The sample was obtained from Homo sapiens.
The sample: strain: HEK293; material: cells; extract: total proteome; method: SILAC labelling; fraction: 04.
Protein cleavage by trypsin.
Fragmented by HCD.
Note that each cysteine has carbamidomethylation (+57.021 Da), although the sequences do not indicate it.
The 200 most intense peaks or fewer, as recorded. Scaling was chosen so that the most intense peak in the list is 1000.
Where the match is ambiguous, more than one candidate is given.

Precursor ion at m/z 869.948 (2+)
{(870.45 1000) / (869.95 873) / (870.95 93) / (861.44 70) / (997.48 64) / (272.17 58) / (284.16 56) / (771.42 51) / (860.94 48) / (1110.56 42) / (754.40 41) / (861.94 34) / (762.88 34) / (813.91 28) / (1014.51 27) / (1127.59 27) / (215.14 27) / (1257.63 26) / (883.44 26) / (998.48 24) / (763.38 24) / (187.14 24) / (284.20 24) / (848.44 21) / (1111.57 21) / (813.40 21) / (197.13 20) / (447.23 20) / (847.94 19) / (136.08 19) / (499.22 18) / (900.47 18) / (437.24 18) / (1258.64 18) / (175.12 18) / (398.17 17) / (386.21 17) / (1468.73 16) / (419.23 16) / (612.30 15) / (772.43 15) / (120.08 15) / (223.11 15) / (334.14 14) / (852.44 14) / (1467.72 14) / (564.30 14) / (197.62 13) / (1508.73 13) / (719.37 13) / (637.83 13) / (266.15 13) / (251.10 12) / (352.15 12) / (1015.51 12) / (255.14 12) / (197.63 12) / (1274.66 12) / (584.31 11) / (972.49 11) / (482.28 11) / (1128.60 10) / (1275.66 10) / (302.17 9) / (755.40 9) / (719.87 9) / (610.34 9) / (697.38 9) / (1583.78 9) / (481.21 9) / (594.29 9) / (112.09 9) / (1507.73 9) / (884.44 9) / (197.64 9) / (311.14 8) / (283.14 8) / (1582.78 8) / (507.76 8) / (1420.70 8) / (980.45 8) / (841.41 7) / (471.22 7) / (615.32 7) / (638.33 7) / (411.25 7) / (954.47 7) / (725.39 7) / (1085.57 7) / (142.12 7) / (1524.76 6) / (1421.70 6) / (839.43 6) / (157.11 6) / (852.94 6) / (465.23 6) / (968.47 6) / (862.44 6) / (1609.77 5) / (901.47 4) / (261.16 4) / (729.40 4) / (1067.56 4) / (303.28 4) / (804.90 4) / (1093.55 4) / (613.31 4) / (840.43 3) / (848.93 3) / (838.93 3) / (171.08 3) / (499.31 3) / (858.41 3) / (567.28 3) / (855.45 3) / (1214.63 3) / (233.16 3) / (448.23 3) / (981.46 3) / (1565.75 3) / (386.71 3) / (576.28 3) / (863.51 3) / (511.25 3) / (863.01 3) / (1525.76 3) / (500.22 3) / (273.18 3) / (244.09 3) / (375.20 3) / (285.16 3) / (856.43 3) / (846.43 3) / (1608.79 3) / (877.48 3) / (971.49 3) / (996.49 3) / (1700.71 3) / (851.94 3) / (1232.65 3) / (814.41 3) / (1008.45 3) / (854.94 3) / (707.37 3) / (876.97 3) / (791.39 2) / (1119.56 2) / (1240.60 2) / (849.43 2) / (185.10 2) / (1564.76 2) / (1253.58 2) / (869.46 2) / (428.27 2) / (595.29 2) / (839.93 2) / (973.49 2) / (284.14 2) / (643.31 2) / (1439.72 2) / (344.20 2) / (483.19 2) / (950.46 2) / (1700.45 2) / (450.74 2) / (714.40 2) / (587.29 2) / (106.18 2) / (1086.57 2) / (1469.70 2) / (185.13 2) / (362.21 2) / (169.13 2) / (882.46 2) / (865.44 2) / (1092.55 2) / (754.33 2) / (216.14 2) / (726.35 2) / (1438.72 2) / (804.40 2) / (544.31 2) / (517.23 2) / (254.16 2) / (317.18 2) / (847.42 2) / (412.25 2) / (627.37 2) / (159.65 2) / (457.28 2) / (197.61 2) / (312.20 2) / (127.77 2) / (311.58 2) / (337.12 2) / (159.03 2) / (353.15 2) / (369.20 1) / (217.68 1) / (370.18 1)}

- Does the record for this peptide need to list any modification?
  No modifications to list.

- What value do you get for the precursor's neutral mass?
  Neutral mass: 1737.881 Da; formula: (m/z − 1.00728) × 2.

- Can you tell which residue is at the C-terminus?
  Arginine (R)

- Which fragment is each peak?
  112.09 (R-NH3 immonium), 120.08 (F immonium), 136.08 (Y immonium), 157.11 (y1-H2O), 175.12 (y1), 187.14 (a2), 197.13 (b2-H2O), 215.14 (b2), 216.14 (b2 13C), 223.11 (SY-CO internal), 233.16 (FL-CO internal), 244.09 (NE internal), 251.10 (SY internal), 254.16 (y2-H2O), 255.14 (y2-NH3), 261.16 (FL internal), 272.17 (y2), 273.18 (y2 13C), 283.14 (YF-CO internal), 284.14 (YF-CO internal 13C), 284.16 (b3-H2O), 285.16 (b3-H2O 13C), 302.17 (b3), 311.14 (YF internal), 334.14 (TSY-H2O internal), 352.15 (TSY internal), 353.15 (TSY internal 13C), 375.20 (FLN internal), 386.21 (y7++), 386.71 (y7++ 13C), 398.17 (SYF internal), 411.25 (y3-NH3), 412.25 (y3-NH3 13C), 428.27 (y3), 437.24 (a4), 447.23 (b4-H2O), 448.23 (b4-H2O 13C), 450.74 (y8++), 465.23 (b4), 482.28 (y4-NH3), 499.22 (TSYF internal), 499.31 (y4), 500.22 (TSYF internal 13C), 507.76 (y9++), 511.25 (SYFL internal), 564.30 (y10++), 584.31 (a5), 594.29 (b5-H2O), 595.29 (b5-H2O 13C), 610.34 (y5-NH3), 612.30 (b5), 613.31 (b5 13C), 627.37 (y5), 637.83 (y11++), 638.33 (y11++ 13C), 697.38 (y6-NH3), 707.37 (b6-H2O), 714.40 (y6), 719.37 (y12++), 719.87 (y12++ 13C), 725.39 (b6), 754.40 (y7-NH3), 755.40 (y7-NH3 13C), 762.88 (y13++), 763.38 (y13++ 13C), 771.42 (y7), 772.43 (y7 13C), 804.40 (y14-H2O++), 804.90 (y14-NH3++), 813.40 (y14++), 813.91 (y14++ 13C), 814.41 (y14++ 13C2), 839.43 (b7), 840.43 (b7 13C), 860.94 (prec-H2O++), 861.44 (prec-NH3++), 861.94 (prec-NH3++ 13C), 862.44 (prec-NH3++ 13C2), 869.95 (prec++), 870.45 (prec++ 13C), 870.95 (prec++ 13C2), 882.46 (y8-H2O), 883.44 (y8-NH3), 884.44 (y8-NH3 13C), 900.47 (y8), 901.47 (y8 13C), 950.46 (b8-H2O), 968.47 (b8), 996.49 (y9-H2O), 997.48 (y9-NH3), 998.48 (y9-NH3 13C), 1014.51 (y9), 1015.51 (y9 13C), 1110.56 (y10-NH3), 1111.57 (y10-NH3 13C), 1127.59 (y10), 1128.60 (y10 13C), 1257.63 (y11-NH3), 1258.64 (y11-NH3 13C), 1274.66 (y11), 1420.70 (y12-NH3), 1421.70 (y12-NH3 13C), 1467.72 (b13), 1468.73 (b13 13C), 1507.73 (y13-NH3), 1508.73 (y13-NH3 13C), 1524.76 (y13), 1525.76 (y13 13C), 1564.76 (b14), 1565.75 (b14 13C), 1608.79 (y14-NH3)

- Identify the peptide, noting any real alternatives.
  ITSYFLNEGSQARPR
Reliability: 99%
Runners-up: nothing close

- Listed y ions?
  y1, y2, y3, y4, y5, y6, y7, y8, y9, y10, y11, y12, y13 and y14.

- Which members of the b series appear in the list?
  b2, b3, b4, b5, b6, b7, b8, b13 and b14.

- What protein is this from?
  Ribonuclease H2 subunit A (RNASEH2A, O75792), residues 268 to 282.